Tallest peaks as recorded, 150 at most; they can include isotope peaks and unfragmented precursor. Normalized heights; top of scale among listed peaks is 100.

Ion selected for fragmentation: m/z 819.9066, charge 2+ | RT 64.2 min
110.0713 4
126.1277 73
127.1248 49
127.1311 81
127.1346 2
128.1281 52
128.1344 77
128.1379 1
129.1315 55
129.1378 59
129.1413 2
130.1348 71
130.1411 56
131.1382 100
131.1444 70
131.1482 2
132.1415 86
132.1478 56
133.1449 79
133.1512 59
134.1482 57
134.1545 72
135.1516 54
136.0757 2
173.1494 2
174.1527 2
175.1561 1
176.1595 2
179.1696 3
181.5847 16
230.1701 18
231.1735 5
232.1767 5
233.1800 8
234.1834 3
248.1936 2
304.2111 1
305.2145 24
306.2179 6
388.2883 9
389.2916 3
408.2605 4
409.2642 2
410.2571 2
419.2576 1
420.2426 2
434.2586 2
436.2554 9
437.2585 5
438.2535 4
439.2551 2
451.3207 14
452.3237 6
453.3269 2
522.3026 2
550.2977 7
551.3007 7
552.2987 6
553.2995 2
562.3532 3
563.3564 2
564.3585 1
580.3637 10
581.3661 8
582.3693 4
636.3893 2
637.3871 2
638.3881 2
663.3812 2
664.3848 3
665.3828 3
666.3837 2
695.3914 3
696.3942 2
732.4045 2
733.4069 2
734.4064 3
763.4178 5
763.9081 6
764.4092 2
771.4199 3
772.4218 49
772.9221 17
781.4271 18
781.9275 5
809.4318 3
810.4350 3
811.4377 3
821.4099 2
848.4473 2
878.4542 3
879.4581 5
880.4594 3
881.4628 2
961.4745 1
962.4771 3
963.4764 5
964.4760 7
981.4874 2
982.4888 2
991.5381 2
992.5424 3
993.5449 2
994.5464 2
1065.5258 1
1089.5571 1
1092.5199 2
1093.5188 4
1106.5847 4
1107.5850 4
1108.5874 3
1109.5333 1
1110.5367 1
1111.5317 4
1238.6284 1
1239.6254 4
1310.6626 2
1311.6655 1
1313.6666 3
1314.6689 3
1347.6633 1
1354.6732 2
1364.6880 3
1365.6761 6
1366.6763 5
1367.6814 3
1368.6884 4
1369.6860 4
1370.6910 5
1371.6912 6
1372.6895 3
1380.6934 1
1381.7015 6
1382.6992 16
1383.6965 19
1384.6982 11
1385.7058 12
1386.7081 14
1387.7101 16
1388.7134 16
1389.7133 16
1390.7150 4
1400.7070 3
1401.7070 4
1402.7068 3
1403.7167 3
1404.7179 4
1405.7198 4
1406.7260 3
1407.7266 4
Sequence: (+304.21)-MNLS(+79.97)NDEK(+304.21) (good, 90%)
PTMs: a TMTpro tag on the N-terminus, phosphorylation on S4 and a TMTpro tag on K8
Chemical formula: C53[13C]14H114N13[15N]4O25PS
Share of listed intensity explained: 71%
Bond coverage: 7 of 7
Source protein: Protein DOP1 homolog PFC0245c (PFC0245c, O97239)
Residues: 418-425
Species: Plasmodium falciparum
Neutral mass: 1637.799 Da
Peak identities:
451.3207	y(1)
580.3637	y(2)
695.3914	y(3)
809.4318	y(4)
436.2554	b(1)
550.2977	b(2)
663.3812	b(3)
562.3532	y(2)-H2O
878.4542	y(5)-H3PO4
991.5381	y(6)-H3PO4
732.4045	b(4)-H3PO4
961.4745	b(6)-H3PO4
408.2605	a(1)
522.3026	a(2)
305.2145	whole tag
126.1277	tag reporter
127.1248	tag reporter
127.1311	tag reporter
127.1346	tag reporter
128.1281	tag reporter
128.1344	tag reporter
128.1379	tag reporter
129.1315	tag reporter
129.1378	tag reporter
129.1413	tag reporter
130.1348	tag reporter
130.1411	tag reporter
131.1382	tag reporter
131.1444	tag reporter
131.1482	tag reporter
132.1415	tag reporter
132.1478	tag reporter
133.1449	tag reporter
133.1512	tag reporter
134.1482	tag reporter
134.1545	tag reporter
135.1516	tag reporter
306.2179	whole tag M+1
409.2642	a(1) M+1
437.2585	b(1) M+1
452.3237	y(1) M+1
453.3269	y(1) M+2
563.3564	y(2)-H2O M+1
696.3942	y(3) M+1

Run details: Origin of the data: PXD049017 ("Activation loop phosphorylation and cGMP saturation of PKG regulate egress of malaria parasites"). Sample from Plasmodium falciparum 3D7. Conditions of this sample: strain: 3D7; material: schizonts; treatment: compound 2 for 2 h then washout for 15 min; extract: phosphopeptides (SMOAC TiO2 and Fe-NTA), high pH reversed-phase fraction; tmt mix: PKG-GFP control, pkg T695A and pkg T695E lines (rapamycin treated), 3 biological x 2 technical replicates; fraction: 4. Proteins were cut into peptides with trypsin. Acquisition: HCD on Orbitrap Eclipse.